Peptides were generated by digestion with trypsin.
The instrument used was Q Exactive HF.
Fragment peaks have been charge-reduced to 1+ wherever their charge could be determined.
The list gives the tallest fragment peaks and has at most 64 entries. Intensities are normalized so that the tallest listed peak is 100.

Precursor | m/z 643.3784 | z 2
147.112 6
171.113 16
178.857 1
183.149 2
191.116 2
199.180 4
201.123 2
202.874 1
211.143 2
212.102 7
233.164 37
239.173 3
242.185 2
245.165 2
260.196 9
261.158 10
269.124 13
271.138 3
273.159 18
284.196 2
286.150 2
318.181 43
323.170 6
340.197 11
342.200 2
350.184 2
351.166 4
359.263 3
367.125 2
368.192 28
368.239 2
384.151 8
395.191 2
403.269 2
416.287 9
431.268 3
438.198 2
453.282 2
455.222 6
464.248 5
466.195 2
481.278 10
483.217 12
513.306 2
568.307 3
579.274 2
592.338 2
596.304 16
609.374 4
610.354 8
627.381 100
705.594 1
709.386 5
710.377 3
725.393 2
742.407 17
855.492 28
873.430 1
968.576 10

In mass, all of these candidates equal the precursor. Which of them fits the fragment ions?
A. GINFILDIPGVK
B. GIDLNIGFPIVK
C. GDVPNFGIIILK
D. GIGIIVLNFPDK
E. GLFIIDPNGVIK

E.

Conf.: almost certain, 99%
Fragment annotation:
147.112 y1
171.113 b2
212.102 int. PN
233.164 int. LF-CO
242.185 y2-H2O
260.196 y2
261.158 int. LF
269.124 int. PNG
271.138 int. NGV
318.181 b3
342.200 int. IID
359.263 y3
368.192 int. PNGV
384.151 int. DPNG
403.269 a4
416.287 y4
431.268 b4
481.278 int. PNGVI
513.306 y5-NH3
610.354 y6-NH3
627.381 y6
742.407 y7
855.492 y8
968.576 y9